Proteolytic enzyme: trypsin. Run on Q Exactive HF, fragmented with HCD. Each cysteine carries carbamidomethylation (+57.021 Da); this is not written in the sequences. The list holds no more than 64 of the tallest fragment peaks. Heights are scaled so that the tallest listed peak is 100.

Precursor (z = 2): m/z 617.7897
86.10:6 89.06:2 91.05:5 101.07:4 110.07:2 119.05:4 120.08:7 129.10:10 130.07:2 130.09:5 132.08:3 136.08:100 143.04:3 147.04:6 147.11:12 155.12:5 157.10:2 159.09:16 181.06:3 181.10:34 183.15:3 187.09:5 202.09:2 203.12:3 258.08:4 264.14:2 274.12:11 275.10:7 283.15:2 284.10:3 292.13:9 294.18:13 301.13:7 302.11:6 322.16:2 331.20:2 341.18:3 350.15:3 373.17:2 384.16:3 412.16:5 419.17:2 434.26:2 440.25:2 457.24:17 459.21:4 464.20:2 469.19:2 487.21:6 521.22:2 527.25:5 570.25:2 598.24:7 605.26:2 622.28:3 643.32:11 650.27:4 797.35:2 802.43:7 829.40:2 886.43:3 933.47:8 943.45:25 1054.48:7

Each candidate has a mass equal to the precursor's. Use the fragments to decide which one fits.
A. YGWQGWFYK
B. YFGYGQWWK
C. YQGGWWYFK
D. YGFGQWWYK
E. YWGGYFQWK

Option: C; peptide: YQGGWWYFK. b and y ions matched to peaks: 3 for A, 1 for B, 8 for C, 1 for D and 3 for E.

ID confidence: near certain, 99%
Explained peaks: 101.07 -> immonium Q, 120.08 -> immonium F, 129.10 -> y(1)-H2O, 130.09 -> y(1)-NH3, 136.08 -> immonium Y, 147.11 -> y(1), 159.09 -> immonium W, 264.14 -> a(2), 274.12 -> b(2)-H2O, 275.10 -> b(2)-NH3, 292.13 -> b(2), 294.18 -> y(2), 301.13 -> GGW internal, 322.16 -> WY-CO internal, 350.15 -> WY internal, 373.17 -> WW internal, 457.24 -> y(3), 487.21 -> GGWW internal, 643.32 -> y(4), 829.40 -> y(5), 886.43 -> y(6), 943.45 -> y(7), 1054.48 -> y(8)-NH3